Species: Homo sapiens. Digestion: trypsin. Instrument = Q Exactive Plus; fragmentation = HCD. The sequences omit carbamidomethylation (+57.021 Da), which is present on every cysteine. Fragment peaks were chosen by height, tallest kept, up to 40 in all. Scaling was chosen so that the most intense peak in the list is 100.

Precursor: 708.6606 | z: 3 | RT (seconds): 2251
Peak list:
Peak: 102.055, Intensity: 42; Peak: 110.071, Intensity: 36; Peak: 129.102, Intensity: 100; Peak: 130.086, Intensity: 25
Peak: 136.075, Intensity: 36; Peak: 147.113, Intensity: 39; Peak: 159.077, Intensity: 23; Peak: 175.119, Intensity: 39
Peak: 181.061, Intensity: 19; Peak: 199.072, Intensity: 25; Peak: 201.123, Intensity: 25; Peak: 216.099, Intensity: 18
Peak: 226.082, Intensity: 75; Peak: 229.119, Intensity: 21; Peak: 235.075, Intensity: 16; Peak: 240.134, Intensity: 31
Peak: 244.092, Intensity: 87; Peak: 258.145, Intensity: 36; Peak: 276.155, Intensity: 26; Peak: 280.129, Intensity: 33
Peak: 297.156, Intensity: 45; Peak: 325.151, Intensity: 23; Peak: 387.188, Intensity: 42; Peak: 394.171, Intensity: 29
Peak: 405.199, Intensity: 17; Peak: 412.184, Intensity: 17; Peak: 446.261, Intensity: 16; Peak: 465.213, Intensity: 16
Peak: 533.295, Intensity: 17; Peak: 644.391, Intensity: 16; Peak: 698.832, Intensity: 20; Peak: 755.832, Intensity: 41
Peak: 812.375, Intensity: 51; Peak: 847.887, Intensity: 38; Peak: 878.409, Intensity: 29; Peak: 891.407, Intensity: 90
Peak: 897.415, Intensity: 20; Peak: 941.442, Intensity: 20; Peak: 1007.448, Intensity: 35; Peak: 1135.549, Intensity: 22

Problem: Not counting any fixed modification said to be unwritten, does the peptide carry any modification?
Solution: No modifications to list.

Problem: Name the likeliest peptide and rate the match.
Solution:
1. ENVSALDMEKESEEKEEK (almost certain, 99%)

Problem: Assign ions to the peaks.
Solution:
a1: 102.055
y1-H2O: 129.102
y1-NH3: 130.086
y1: 147.113
SA internal: 159.077
LD-CO internal: 201.123
a2: 216.099
b2-H2O: 226.082
LD internal: 229.119
b2: 244.092
y2-H2O: 258.145
y2: 276.155
b3-H2O: 325.151
y3-H2O: 387.188
y3: 405.199
b4-H2O: 412.184
y4: 533.295
y12 2+: 755.832
y13 2+: 812.375
y14 2+: 847.887
y7: 878.409
y15 2+: 891.407
y8: 1007.448
y9: 1135.549

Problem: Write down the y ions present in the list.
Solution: y1, y2, y3, y4, y7, y8, y9, y12, y13, y14 and y15.